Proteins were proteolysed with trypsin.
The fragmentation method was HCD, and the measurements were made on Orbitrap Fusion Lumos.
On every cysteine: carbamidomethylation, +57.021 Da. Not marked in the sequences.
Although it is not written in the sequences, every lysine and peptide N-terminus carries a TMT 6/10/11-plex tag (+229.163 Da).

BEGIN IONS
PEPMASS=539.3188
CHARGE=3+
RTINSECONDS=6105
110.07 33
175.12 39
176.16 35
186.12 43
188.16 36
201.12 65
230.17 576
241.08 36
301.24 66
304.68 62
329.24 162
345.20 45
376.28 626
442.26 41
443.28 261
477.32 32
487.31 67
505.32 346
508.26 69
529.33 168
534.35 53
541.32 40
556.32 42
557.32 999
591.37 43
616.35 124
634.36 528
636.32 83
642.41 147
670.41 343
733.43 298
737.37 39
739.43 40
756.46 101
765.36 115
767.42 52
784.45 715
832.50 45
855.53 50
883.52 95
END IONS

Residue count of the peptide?
Residues: 10.

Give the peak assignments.
230.17 cleaved tag; 301.24 a1; 329.24 b1; 376.28 y1; 443.28 b2; 487.31 y2-H2O; 505.32 y2; 529.33 a3; 557.32 b3; 616.35 y3-H2O; 634.36 y3; 642.41 a4; 670.41 b4; 733.43 y4; 756.46 a5; 767.42 b5-NH3; 784.45 b5; 832.50 y5; 855.53 a6; 883.52 b6

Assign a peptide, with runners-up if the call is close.
VNNLNVVEEK
Assignment confidence: confident, 99%

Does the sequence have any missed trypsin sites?
There are none.

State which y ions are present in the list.
y1, y2, y3, y4 and y5.

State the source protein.
Superoxide dismutase [Mn], mitochondrial (SOD2, P28768), residues 19 to 28; number of other genes with the same peptide: 11.

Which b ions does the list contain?
b1, b2, b3, b4, b5 and b6.